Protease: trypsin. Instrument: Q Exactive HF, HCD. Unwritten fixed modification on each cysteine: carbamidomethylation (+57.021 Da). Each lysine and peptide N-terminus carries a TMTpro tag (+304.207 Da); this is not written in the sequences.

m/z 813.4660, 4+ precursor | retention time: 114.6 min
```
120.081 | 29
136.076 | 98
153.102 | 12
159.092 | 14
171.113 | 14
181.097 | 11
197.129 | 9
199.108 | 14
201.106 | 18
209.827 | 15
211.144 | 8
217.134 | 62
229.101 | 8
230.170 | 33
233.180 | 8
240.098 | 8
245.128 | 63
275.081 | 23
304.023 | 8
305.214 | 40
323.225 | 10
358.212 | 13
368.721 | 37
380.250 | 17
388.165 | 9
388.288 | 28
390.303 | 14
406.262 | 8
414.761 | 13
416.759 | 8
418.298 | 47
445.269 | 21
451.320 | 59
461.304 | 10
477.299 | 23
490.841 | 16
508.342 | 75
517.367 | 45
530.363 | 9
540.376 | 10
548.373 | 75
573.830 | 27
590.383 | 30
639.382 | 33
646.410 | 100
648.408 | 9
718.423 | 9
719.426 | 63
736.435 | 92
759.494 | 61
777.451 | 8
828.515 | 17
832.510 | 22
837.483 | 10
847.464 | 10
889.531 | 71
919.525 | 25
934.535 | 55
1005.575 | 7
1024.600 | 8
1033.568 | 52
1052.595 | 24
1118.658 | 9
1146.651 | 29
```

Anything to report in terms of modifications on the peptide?
No reportable modification.

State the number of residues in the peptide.
The peptide is 20 residues long.

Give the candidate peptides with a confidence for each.
TAIELGYLTAEQFDEWVKPK, probability 90%

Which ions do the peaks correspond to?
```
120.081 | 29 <immonium F>
136.076 | 98 <immonium Y>
153.102 | 12 <unknown>
159.092 | 14 <immonium W>
171.113 | 14 <unknown>
181.097 | 11 <unknown>
197.129 | 9 <unknown>
199.108 | 14 <unknown>
201.106 | 18 <unknown>
209.827 | 15 <unknown>
211.144 | 8 <unknown>
217.134 | 62 <unknown>
229.101 | 8 <unknown>
230.170 | 33 <unknown>
233.180 | 8 <unknown>
240.098 | 8 <unknown>
245.128 | 63 <unknown>
275.081 | 23 <unknown>
304.023 | 8 <unknown>
305.214 | 40 <cleaved tag>
323.225 | 10 <unknown>
358.212 | 13 <unknown>
368.721 | 37 <unknown>
380.250 | 17 <unknown>
388.165 | 9 <unknown>
388.288 | 28 <unknown>
390.303 | 14 <unknown>
406.262 | 8 <b1>
414.761 | 13 <unknown>
416.759 | 8 <unknown>
418.298 | 47 <unknown>
445.269 | 21 <unknown>
451.320 | 59 <y1>
461.304 | 10 <unknown>
477.299 | 23 <b2>
490.841 | 16 <y3++>
508.342 | 75 <unknown>
517.367 | 45 <unknown>
530.363 | 9 <y2-H2O>
540.376 | 10 <y4++>
548.373 | 75 <y2>
573.830 | 27 <unknown>
590.383 | 30 <b3>
639.382 | 33 <unknown>
646.410 | 100 <unknown>
648.408 | 9 <unknown>
718.423 | 9 <unknown>
719.426 | 63 <b4>
736.435 | 92 <unknown>
759.494 | 61 <unknown>
777.451 | 8 <unknown>
828.515 | 17 <unknown>
832.510 | 22 <b5>
837.483 | 10 <unknown>
847.464 | 10 <unknown>
889.531 | 71 <b6>
919.525 | 25 <unknown>
934.535 | 55 <unknown>
1005.575 | 7 <unknown>
1024.600 | 8 <a7>
1033.568 | 52 <unknown>
1052.595 | 24 <b7>
1118.658 | 9 <unknown>
1146.651 | 29 <unknown>
```

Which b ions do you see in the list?
b1, b2, b3, b4, b5, b6 and b7.

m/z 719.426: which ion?
The m/z 719.426 peak is b4, meaning the first 4 residues (TAIE), charge 1+.

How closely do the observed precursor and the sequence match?
Calc. m/z 813.4600, error +7.4 ppm.